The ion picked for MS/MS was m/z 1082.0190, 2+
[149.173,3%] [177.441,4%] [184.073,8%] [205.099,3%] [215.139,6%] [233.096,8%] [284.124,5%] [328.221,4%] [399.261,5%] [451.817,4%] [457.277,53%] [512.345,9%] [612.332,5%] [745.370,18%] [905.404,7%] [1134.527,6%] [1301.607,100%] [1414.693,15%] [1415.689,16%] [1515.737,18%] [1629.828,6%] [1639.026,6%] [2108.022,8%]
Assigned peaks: y7 at 745.37, y8 +C(+57.02) at 905.40, y12 at 1301.61, y13 +L at 1414.69, b2 +TM at 233.10, a2 at 205.10, internal LT at 215.14, internal PEG at 284.12, internal LTL at 328.22, y13 13C at 1415.69
Top candidate: TMSSQLTLPAVEC(+57.02)PEGESVK (prob. 0.90)
Formula: C90H151N23O34S2
Explained intensity: 57%
Backbone bonds with an ion: 5 of 19
Peptide ends: one end was not made by the enzyme

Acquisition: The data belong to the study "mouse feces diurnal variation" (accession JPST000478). Organism(s): Mus musculus. Fecal metaproteome; shotgun LC-MS/MS on a Q Exactive. The sample: material: feces. Digest: trypsin. The mass spectrometer used for acquisition was Q Exactive.